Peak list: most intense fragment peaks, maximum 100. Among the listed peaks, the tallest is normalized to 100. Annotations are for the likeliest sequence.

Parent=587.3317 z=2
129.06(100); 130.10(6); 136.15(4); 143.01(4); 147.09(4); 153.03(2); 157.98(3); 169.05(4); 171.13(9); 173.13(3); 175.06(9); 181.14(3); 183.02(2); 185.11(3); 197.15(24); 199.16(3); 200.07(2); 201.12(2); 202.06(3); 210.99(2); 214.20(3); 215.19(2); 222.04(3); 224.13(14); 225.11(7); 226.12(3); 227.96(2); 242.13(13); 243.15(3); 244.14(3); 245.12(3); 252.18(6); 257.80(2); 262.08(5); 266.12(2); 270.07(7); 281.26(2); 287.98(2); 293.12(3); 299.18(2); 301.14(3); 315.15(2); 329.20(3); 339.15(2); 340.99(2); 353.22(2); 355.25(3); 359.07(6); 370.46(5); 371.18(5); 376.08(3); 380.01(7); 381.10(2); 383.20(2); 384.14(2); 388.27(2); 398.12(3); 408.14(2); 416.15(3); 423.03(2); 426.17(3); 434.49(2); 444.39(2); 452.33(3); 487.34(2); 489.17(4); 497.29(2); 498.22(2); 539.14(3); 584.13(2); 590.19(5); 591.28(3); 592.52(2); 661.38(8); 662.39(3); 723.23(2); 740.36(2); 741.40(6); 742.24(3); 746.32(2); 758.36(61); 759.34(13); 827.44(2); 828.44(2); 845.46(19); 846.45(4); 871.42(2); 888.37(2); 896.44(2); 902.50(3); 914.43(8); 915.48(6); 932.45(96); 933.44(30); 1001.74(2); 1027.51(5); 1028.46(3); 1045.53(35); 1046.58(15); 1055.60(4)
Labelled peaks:
- y1-H2O, 129.06
- y8, 932.45
- b7, 758.36
- y9, 1045.53
- y8 iso1, 933.44
- y7, 845.46
- y9 iso1, 1046.58
- b2-H2O, 224.13
- b2, 242.13
- b7 iso1, 759.34
- y8-H2O, 914.43
- b7-NH3, 741.40
- b9, 1027.51
- y7 iso1, 846.45
- y1, 147.09
- b3, 329.20
- a3, 301.14
- a2, 214.20
- b7-NH3 iso1, 742.24
- b4-H2O, 426.17
- b7-H2O, 740.36
- b5-H2O, 497.29
- b8, 871.42
- y7-H2O, 827.44
Candidate: QLSDADKLRK, 0.98
Molecular formula: C49H88N16O17
Calculated mass: 1172.6513 Da
Error: -2.1 ppm
Matched intensity: 62%
Bonds covered: 6 of 9
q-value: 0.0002
Protein: TIAM Rac1 associated GEF 1 (Tiam1, A0ABK0LCY7)
Residues: 1052-1061
Organism: Rattus norvegicus

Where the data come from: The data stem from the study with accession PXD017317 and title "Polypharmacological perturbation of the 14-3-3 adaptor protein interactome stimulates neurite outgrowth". The sample was obtained from Rattus norvegicus. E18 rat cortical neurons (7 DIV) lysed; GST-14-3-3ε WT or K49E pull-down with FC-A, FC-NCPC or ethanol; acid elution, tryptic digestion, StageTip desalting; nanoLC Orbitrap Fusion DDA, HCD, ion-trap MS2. Sample conditions: material: cortical neuron lysate; time: 7 days in vitro; extract: GST-14-3-3 epsilon pull-down. Digestion of the proteins employed trypsin. The spectra were recorded on Orbitrap Fusion. The fragment scans are low resolution (about ±0.5 m/z).